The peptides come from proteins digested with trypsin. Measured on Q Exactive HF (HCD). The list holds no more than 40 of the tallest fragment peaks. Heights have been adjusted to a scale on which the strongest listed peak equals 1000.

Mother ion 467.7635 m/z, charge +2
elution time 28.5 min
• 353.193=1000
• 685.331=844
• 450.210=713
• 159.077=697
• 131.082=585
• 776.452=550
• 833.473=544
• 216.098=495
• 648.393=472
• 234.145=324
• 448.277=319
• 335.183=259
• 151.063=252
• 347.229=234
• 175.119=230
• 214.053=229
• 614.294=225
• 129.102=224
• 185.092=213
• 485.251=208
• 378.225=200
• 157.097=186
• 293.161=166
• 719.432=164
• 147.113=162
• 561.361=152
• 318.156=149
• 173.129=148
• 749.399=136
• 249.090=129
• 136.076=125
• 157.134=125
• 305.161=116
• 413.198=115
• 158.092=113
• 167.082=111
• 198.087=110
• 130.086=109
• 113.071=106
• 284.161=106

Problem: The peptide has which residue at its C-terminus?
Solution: K (lysine).

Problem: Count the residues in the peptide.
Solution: The peptide is 10 residues long.

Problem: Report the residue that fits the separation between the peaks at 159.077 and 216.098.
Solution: The spacing of 57.021 matches glycine (G), whose residue mass is 57.021.

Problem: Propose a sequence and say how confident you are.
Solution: TGGASLTLSK
Chance of being right: 99%

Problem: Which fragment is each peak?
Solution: [(147.113, "y_1"), (234.145, "y_2"), (347.229, "y_3"), (448.277, "y_4"), (561.361, "y_5"), (648.393, "y_6"), (719.432, "y_7"), (776.452, "y_8"), (833.473, "y_9"), (159.077, "b_2"), (216.098, "b_3"), (129.102, "y_1-H2O"), (130.086, "y_1-NH3"), (198.087, "b_3-H2O"), (131.082, "a_2")]

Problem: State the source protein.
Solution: CTF2B (AXX17_At2g25800, A0A178VVT9, Arabidopsis thaliana), residues 79 to 88; number of other genes with the same peptide: 5.

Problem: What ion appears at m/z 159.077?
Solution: The identity of the m/z 159.077 peak is b_2: the first 2 residues (TG), charge 1+.